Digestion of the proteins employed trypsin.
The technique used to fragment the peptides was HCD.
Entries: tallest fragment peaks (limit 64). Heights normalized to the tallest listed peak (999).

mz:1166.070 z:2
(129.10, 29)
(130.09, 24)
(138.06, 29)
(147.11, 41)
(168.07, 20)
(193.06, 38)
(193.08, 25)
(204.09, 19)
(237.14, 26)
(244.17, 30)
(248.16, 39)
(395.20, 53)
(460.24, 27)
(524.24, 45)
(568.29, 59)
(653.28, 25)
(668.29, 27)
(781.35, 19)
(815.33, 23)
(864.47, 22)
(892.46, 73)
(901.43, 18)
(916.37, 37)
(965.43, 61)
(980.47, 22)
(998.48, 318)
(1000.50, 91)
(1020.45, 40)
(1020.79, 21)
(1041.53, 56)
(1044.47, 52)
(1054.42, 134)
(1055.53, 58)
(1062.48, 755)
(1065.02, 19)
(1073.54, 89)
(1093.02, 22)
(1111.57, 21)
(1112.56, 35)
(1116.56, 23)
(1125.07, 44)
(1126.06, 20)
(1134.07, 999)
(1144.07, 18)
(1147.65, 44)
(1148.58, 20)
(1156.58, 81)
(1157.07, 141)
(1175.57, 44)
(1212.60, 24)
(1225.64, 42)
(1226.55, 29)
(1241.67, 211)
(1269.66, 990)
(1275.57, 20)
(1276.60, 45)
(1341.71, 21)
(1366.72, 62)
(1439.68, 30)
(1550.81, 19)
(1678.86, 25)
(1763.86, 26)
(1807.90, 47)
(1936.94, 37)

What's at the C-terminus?
K, lysine.

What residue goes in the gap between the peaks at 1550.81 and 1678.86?
gap=128.05; residue=glutamine (Q); residue mass=128.06

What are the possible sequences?
GQPREPQVYTLPPSQEEM[Oxidation]TK
Chance of being right: 0.99

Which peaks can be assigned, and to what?
129.10 = y(1)-H2O; 130.09 = y(1)-NH3; 147.11 = y(1); 248.16 = y(2); 395.20 = y(3); 460.24 = y(4)-CH4SO; 524.24 = y(4); 568.29 = b(5); 653.28 = y(5); 668.29 = int PPSQEE; 781.35 = y(6); 864.47 = a(8); 892.46 = b(8); 901.43 = y(8)-CH4SO; 965.43 = y(8); 998.48 = y(9)-CH4SO; 1041.53 = y(18)-CH4SO++; 1044.47 = y(9)-H2O; 1055.53 = b(9); 1062.48 = y(9); 1065.02 = y(18)-NH3++; 1073.54 = y(18)++; 1093.02 = b(19)++; 1111.57 = y(10)-CH4SO; 1134.07 = parent-CH4SO++; 1156.58 = b(10); 1157.07 = parent-H2O++; 1175.57 = y(10); 1241.67 = a(11); 1269.66 = b(11); 1366.72 = b(12); 1439.68 = y(12); 1550.81 = b(14); 1678.86 = b(15); 1763.86 = y(15); 1807.90 = b(16); 1936.94 = b(17)